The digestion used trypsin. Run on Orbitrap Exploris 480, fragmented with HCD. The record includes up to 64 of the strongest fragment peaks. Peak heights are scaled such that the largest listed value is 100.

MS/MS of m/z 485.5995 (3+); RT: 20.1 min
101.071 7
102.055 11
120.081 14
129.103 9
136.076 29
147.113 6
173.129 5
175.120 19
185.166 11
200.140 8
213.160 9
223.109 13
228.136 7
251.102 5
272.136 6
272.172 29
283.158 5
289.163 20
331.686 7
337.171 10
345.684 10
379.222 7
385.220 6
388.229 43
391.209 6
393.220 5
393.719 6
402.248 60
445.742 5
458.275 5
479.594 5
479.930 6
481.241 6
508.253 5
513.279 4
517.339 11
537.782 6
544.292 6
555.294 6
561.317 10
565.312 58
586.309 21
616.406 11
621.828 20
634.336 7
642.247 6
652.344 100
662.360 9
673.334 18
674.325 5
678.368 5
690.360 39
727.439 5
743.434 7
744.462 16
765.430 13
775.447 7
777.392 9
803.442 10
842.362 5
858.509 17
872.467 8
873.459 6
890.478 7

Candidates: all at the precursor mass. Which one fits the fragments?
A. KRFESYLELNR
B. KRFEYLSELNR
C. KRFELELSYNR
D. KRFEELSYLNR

KRFEELSYLNR, option D.

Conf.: secure, 99%
Interpreted peaks: 652.344 = y5, 402.248 = y3, 565.312 = y4, 690.360 = b5, 136.076 = imm Y, 289.163 = y2, 175.120 = y1, 673.334 = b5-NH3, 120.081 = imm F, 223.109 = internal-SY-CO, 765.430 = y6, 102.055 = imm E, 345.684 = b5 2+, 803.442 = b6, 337.171 = b5-NH3 2+, 561.317 = b4, 662.360 = a5, 872.467 = b7-H2O, 775.447 = a6, 634.336 = y5-H2O, 890.478 = b7, 544.292 = b4-NH3, 873.459 = b7-NH3, 272.136 = y2-NH3, 385.220 = y3-NH3, 479.930 = parent-H2O 3+ 13C, 445.742 = b7 2+, 393.220 = b6-H2O 2+, 283.158 = y4 2+, 479.594 = parent-H2O 3+, 251.102 = internal-SY
Probable co-eluting peptide: INQVLSGIK (2+), giving 147.113 = y1, 228.136 = b2, 517.339 = y5, 616.406 = y6, 744.462 = y7, 858.509 = y8